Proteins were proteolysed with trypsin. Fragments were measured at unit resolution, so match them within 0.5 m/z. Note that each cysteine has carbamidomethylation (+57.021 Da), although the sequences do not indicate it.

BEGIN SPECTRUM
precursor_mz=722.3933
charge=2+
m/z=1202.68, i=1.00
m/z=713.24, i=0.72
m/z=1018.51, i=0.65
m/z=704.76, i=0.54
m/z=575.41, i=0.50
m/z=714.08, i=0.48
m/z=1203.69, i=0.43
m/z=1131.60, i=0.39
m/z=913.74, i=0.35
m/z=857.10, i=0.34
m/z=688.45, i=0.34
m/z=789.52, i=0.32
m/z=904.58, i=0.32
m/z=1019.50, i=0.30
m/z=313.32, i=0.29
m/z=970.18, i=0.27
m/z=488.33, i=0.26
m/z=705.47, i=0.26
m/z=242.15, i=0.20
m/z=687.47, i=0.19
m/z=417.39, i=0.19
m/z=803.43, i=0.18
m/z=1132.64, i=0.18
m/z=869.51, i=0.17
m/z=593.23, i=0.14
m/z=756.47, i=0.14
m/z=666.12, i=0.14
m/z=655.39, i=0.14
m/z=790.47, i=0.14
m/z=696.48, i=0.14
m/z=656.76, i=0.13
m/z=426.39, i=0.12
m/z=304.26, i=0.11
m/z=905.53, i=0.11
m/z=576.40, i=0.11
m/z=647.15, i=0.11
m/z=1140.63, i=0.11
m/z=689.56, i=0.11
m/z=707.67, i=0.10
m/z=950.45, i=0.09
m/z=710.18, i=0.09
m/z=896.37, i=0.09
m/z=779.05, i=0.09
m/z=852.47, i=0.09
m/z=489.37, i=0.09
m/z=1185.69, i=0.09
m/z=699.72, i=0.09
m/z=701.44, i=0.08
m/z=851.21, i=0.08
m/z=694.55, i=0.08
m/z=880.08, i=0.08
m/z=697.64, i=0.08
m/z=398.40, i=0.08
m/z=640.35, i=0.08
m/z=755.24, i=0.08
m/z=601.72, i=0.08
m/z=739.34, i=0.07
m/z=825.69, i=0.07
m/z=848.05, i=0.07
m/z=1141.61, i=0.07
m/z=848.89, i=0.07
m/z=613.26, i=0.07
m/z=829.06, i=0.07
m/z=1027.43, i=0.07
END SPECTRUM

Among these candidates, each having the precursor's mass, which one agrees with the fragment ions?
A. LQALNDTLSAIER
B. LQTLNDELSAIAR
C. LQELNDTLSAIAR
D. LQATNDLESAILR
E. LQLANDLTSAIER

Option A.

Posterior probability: 0.99
What each peak is: y11+ (1202.68); parent-H2O++ (713.24); y9+ (1018.51); y5+ (575.41); y11+ iso1 (1203.69); y10+ (1131.60); y6+ (688.45); y7+ (789.52); y8+ (904.58); y9+ iso1 (1019.50); b3+ (313.32); y4+ (488.33); b2+ (242.15); y3+ (417.39); y10+ iso1 (1132.64); b8+ (869.51); b7+ (756.47); y12++ (666.12); b6+ (655.39); y7+ iso1 (790.47); b4+ (426.39); y2+ (304.26); y8+ iso1 (905.53); y5+ iso1 (576.40); b11+ (1140.63); y6+ iso1 (689.56); b8-NH3+ (852.47); y4+ iso1 (489.37); y11-NH3+ (1185.69); a4+ (398.40); y11++ (601.72); b7-NH3+ (739.34); b11+ iso1 (1141.61)